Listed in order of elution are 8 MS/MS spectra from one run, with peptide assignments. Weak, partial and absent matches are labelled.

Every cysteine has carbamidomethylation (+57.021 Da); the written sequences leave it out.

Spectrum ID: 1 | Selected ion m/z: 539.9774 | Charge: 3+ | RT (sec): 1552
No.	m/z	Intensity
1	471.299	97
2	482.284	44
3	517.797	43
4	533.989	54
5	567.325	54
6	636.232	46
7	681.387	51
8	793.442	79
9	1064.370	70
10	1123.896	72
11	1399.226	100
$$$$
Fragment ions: y4 471.299; y7 793.442; y9²⁺ 517.797; y10²⁺ 567.325; y12²⁺ 681.387
First choice: QKLDVLQANHPNLK
Estimated probability: 0.90
Runners-up: none in contention

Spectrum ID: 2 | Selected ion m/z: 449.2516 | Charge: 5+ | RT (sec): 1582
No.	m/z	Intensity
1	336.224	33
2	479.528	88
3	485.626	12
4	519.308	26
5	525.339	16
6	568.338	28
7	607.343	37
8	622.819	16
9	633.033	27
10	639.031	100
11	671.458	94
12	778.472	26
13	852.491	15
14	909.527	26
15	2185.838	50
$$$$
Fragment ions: y6 671.458; y6²⁺ 336.224; y11²⁺ 607.343; y13³⁺ 485.626; y14²⁺ 778.472; y14³⁺ 519.308; y15³⁺ 568.338; y16²⁺ 909.527; y17³⁺ 639.031
First choice: GQAAPDFTLKDQNGKPVSLKK
Estimated probability: 0.90
Runners-up: none in contention

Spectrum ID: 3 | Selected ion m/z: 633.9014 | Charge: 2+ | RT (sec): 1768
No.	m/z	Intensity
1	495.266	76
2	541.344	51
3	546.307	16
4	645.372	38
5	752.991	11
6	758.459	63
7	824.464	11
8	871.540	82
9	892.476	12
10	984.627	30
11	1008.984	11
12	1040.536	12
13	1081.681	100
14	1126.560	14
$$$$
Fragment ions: y5 546.307; y6 645.372; y7 758.459; y8 871.540; y9 984.627; y10 1081.681; y10²⁺ 541.344
First choice: GKPLLIVNVASR
Estimated probability: 0.99
Runners-up: none in contention

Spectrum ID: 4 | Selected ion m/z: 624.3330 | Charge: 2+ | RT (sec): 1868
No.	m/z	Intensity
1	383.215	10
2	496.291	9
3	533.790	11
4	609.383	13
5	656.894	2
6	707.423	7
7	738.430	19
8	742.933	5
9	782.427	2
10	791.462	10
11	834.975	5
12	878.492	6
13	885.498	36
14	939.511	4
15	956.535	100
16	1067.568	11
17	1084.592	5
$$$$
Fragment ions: y3 383.215; y4 496.291; y5 609.383; y6 738.430; y7 885.498; y8 956.535; y9 1084.592; y8-NH3 939.511; y9-NH3 1067.568; y9-H2O²⁺ 533.790
First choice: YQAFELIHAR
Estimated probability: 0.99
Runners-up: none in contention

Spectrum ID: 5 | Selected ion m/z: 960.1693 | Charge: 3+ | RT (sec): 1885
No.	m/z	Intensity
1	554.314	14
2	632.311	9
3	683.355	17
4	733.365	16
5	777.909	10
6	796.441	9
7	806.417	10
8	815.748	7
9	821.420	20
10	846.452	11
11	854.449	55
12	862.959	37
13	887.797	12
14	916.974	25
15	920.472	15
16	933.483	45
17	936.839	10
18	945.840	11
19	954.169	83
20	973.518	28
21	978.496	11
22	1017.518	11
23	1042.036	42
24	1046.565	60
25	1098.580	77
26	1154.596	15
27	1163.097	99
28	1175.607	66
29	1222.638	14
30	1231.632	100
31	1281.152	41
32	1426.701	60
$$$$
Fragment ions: y7 632.311; y8 733.365; y9 846.452; y10 933.483; y11 1046.565; y12 1175.607; y15 1426.701; y16²⁺ 777.909; y17²⁺ 806.417; y18²⁺ 862.959; y19²⁺ 920.472; y21²⁺ 1042.036; y22²⁺ 1098.580; y23²⁺ 1163.097; y24²⁺ 1231.632; y25²⁺ 1281.152; b5 554.314; b6 683.355; b7 796.441; b10 1154.596; b17²⁺ 916.974; b18²⁺ 973.518; y18-NH3²⁺ 854.449; y24-H2O²⁺ 1222.638; precursor-H2O³⁺ 954.169
First choice: AFVVHELKDDLGKGGHELSLTTGNAGGR
Estimated probability: 0.99
Runners-up: none in contention

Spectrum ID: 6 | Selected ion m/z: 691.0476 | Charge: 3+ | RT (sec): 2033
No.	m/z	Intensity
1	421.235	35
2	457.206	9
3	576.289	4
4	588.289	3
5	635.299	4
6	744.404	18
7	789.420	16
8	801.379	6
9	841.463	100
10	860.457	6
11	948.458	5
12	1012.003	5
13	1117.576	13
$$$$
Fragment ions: y6 744.404; y7 841.463; y7²⁺ 421.235; b8 789.420; b11 1117.576
First choice: TTVKTSGNLSQIPPFDIPR
Estimated probability: 0.60
Runners-up: none in contention

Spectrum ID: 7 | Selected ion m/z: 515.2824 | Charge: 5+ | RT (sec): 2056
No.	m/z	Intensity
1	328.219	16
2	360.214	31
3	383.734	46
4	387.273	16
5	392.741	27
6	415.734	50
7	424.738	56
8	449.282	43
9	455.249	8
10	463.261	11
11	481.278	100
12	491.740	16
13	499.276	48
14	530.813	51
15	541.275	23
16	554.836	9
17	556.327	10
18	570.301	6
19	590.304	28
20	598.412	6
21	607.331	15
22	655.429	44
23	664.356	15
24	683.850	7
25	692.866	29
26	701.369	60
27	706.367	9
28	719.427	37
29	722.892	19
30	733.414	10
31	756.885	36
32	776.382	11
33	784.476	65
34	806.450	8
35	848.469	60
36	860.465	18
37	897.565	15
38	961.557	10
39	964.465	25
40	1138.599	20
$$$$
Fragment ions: y3 387.273; y6 719.427; y6²⁺ 360.214; y7 848.469; y7²⁺ 424.738; y8 961.557; y8²⁺ 481.278; y9²⁺ 530.813; y19³⁺ 733.414; b8²⁺ 491.740; b9²⁺ 541.275; b11²⁺ 664.356; b12²⁺ 692.866; b13²⁺ 756.885; y6-CH4SO 655.429; y6-CH4SO²⁺ 328.219; y7-CH4SO²⁺ 392.741; y7-H2O²⁺ 415.734; y8-CH4SO²⁺ 449.282; b8-H2O 964.465; b12-H2O²⁺ 683.850
First choice: TSWLDNKHVVFGQVIEGM[Oxidation]KLVR
Estimated probability: 0.90
Runners-up: none in contention

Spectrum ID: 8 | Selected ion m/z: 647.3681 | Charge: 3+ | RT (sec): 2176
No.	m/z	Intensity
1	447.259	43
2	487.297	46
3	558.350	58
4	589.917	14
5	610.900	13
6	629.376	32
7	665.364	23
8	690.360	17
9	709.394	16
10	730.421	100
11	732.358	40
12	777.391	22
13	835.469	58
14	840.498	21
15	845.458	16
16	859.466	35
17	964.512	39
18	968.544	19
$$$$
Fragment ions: y5 487.297; y7 629.376; y8 730.421; y9 859.466; b9 968.544; b7-H2O 709.394
First choice: EVDGVKVLQLETAAGAAIR
Estimated probability: 0.90
Runners-up: none in contention

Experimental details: Organism(s): Arabidopsis thaliana. Enzyme: trypsin. Instrument | Q Exactive.